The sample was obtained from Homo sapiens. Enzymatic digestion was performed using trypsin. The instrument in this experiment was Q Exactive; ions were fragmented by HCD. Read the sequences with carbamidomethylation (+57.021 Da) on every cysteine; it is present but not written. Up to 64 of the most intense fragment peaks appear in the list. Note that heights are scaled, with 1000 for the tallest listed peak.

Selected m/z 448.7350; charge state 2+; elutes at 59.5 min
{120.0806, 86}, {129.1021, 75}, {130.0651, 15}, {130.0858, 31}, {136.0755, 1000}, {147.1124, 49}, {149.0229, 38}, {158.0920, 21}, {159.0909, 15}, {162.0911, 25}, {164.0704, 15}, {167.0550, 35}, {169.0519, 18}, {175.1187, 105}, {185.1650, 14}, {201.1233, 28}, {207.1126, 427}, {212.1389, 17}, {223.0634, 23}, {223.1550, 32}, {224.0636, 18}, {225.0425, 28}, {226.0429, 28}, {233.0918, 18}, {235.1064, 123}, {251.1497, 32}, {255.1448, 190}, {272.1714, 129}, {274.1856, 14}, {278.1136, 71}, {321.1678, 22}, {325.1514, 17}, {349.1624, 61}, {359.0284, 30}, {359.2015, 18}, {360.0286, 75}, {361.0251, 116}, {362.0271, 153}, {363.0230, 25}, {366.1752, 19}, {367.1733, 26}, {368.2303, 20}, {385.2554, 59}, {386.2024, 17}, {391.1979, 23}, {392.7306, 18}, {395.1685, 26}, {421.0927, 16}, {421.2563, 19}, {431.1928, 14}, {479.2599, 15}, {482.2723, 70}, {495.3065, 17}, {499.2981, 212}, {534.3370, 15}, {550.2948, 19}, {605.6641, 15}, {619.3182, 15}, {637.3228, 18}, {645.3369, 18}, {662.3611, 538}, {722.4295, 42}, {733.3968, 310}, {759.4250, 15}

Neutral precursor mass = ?
895.455 Da = 2 × (m/z − 1.00728).

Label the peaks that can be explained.
136.08 immonium Y; 158.09 y1-17; 175.12 y1; 207.11 a2; 235.11 b2; 255.14 y2-17; 272.17 y2; 278.11 int(YN); 368.23 y3-17; 385.26 y3; 391.20 int(YNL); 482.27 y4-17; 499.30 y4; 645.34 y5-17; 662.36 y5; 733.40 y6

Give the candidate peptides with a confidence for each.
1. YAYNLPR | 99%

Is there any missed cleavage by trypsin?
Missed cleavages: none.

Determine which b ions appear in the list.
b2.